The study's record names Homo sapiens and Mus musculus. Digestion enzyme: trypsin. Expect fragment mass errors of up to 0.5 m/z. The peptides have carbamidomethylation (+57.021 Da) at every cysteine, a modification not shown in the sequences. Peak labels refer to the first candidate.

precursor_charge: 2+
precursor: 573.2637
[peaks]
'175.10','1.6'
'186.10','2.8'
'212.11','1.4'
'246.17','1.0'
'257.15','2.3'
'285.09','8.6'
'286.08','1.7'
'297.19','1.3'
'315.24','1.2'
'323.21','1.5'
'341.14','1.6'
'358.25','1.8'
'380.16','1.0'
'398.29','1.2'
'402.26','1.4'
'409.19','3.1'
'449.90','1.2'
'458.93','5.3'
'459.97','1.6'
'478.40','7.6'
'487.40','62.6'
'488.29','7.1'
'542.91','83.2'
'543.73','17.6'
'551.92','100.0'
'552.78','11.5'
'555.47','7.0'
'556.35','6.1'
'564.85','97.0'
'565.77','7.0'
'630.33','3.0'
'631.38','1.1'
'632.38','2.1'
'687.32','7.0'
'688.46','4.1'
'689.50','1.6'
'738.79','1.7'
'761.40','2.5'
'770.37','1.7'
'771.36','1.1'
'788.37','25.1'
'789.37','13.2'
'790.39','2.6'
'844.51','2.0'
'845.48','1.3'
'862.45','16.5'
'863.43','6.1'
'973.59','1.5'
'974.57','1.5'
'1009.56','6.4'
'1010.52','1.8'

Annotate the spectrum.
mz,ion
409.19,y3 +YAR
687.32,y5 +DY
788.37,y6 +T
487.40,y8^2+ +GK
688.46,y5 13C
789.37,y6 13C

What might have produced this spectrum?
(carb)-EGKTDYYAR
ID confidence: 85%
Alternatives: anything else 15%

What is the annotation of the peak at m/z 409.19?
m/z 409.19 is labelled y3, which refers to the last 3 residues (YAR), charge 1+.

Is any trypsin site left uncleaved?
Cleavage was missed after K3, for a total of 1.

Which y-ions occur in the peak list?
y3, y5, y6 and y8.

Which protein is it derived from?
Large ribosomal subunit protein uL18 (RPL5, P46777, Homo sapiens), residues 25 to 33; number of other genes with the same peptide: 1.